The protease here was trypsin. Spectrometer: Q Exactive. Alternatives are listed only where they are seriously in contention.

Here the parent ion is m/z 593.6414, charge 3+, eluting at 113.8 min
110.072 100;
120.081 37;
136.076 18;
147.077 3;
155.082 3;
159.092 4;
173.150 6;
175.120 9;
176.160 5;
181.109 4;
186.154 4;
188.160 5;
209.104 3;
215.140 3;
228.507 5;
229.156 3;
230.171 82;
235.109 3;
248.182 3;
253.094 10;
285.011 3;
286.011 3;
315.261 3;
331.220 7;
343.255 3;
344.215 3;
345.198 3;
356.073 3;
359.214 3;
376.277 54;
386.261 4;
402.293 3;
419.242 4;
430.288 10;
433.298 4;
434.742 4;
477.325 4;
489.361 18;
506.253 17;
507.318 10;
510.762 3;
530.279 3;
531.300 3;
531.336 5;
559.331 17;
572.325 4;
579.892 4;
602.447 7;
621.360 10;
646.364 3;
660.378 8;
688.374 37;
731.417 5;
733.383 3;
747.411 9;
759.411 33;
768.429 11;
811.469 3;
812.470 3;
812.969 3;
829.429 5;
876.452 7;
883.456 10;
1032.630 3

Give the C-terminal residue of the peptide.
It is lysine (K).

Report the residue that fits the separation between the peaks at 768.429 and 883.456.
Observed 115.027, residue mass 115.027, matched to aspartate (D).

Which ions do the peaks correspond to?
{"immonium H": 110.072, "cleaved tag": 230.171, "y1": 376.277, "immonium F": 120.081, "b4": 688.374, "b5": 759.411, "b3": 559.331, "b7^2": 506.253, "y4": 768.429, "internal-HD": 253.094, "y3": 621.360, "y2": 507.318, "y5": 883.456, "b2": 430.288, "a4": 660.378, "b1": 331.220, "a5": 731.417, "a3": 531.336, "internal-AH-28": 181.109, "internal-AH": 209.104, "y6^2": 510.762, "a2": 402.293}

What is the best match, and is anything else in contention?
[TMT6plex]-TVEEAHDFNMK[TMT6plex]
P(correct): 0.99

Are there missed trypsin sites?
Zero missed sites.